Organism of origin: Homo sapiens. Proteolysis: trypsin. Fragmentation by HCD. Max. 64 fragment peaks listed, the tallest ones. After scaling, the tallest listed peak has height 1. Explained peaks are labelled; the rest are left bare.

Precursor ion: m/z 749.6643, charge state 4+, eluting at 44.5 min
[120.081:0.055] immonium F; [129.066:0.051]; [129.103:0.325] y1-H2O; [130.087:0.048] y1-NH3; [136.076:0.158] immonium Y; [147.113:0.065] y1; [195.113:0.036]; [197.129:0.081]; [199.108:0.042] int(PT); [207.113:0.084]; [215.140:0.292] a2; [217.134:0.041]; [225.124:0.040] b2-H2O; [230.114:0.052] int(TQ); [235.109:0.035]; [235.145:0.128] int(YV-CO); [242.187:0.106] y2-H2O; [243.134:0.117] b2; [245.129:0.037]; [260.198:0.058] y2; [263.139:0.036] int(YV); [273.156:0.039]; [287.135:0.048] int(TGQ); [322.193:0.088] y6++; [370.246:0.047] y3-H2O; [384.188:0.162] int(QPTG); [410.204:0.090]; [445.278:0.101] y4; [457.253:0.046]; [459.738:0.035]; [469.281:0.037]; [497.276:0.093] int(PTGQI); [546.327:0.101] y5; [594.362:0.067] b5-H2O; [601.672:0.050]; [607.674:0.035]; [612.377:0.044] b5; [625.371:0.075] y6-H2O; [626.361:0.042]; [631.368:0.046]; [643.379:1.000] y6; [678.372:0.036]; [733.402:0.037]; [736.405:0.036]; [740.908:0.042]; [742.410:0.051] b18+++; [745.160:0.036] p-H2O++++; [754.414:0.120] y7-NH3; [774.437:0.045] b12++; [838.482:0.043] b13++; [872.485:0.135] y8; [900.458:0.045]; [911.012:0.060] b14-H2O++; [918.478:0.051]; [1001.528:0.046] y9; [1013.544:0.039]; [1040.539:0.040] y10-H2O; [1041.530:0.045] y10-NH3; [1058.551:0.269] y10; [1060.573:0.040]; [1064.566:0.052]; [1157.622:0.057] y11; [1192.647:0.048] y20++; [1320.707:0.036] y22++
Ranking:
1) EILKQIEYRNLFKYVGETQPTGQIK, firm, 99%
Molecular formula: C137H219N35O40
Theoretical neutral mass: 2994.6179 Da
Precursor error: +3.4 ppm
Matched intensity: 79%
Protein match: Deoxynucleoside triphosphate triphosphohydrolase SAMHD1 (SAMHD1, Q9Y3Z3)
Residues whose order the peaks leave open: E1-I2, K4-Q5, I6-F12, G22-Q23